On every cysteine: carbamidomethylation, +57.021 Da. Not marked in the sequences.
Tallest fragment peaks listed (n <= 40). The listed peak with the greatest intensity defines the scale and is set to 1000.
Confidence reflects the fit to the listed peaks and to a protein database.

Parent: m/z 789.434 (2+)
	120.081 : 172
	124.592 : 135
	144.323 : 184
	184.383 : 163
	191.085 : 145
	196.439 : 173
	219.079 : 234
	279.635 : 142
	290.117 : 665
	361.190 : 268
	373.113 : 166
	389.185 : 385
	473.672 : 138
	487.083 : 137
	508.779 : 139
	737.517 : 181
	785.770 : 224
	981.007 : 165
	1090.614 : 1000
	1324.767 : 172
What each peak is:
mz,ion
1090.614,y10
219.079,b2
290.117,b3
389.185,b4
191.085,a2
361.190,a4
120.081,imm. F
Call: SMAVVPPISLSTTFK
Confidence: probable
Mods: none | Calculated monoisotopic mass: 1576.8535 Da | Intensity explained: 58% | Bonds covered: 4 of 14 | Taxon: Sparus aurata | Order not shown by the fragments: S1-M2, P6-K15

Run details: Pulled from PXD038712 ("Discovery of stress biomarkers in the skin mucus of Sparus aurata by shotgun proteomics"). Sample: Sparus aurata. Proteins were subjected to digestion with trypsin. Instrument of acquisition: Q Exactive.